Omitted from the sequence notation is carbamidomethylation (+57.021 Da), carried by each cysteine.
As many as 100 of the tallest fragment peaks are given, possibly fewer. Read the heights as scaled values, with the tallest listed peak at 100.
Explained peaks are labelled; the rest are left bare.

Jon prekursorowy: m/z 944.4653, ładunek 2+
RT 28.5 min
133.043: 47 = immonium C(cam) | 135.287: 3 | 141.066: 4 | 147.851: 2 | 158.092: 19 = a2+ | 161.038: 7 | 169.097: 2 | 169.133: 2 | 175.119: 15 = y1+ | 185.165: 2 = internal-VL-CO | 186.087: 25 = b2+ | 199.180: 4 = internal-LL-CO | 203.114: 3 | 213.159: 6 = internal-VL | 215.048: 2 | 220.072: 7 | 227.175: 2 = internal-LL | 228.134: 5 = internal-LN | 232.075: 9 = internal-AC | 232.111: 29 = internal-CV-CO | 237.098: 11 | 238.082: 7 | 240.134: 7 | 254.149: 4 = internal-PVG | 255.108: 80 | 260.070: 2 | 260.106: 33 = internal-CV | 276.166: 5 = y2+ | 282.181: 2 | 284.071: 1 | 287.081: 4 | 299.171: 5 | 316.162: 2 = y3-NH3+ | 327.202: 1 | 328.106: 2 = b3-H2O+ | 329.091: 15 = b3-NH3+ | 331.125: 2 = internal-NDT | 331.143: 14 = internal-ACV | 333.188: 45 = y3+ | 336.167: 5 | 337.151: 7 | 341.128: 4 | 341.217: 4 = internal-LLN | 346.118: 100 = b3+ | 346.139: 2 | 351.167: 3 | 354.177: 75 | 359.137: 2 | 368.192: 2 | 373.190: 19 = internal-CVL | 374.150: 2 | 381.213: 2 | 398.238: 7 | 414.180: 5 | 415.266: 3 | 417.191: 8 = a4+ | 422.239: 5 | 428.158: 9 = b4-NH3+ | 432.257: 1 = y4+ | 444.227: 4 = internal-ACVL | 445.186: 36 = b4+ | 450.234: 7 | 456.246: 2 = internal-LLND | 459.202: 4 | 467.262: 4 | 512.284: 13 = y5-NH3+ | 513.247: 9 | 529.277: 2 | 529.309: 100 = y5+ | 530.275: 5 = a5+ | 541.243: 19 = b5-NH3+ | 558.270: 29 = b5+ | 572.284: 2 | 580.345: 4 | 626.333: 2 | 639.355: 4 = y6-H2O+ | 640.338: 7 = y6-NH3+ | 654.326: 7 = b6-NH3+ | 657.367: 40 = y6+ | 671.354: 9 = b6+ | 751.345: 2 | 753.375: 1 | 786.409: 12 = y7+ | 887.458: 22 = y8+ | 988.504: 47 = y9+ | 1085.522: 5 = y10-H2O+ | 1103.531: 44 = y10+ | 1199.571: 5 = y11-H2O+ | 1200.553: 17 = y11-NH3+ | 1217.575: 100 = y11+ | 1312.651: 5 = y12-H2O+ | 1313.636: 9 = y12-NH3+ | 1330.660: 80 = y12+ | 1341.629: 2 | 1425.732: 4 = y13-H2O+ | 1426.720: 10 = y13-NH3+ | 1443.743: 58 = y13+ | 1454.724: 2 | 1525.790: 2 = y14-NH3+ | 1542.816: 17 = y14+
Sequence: NACVLLNDTTEQPVGTR (0.99)
Modifications: only the fixed ones | Molecular formula: C77H130N24O29S | Monoisotopic mass: 1886.9156 Da | Share of listed intensity explained: 78% | Backbone bonds with an ion: 15 of 16 | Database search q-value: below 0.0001 | Protein's organism: Aliivibrio salmonicida | Residues whose order the peaks leave open: N1-A2

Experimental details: This one is from Aliivibrio salmonicida LFI1238. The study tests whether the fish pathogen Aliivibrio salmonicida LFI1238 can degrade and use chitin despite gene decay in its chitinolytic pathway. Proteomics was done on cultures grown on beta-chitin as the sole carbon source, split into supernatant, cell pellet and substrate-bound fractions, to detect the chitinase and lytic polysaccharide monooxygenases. Experimental condition: strain: LFI1238; medium: minimal medium with 1% beta-chitin as sole carbon source; time: mid-exponential phase. Protease for the digest: trypsin. Precursors were fragmented using HCD; instrument: Q Exactive.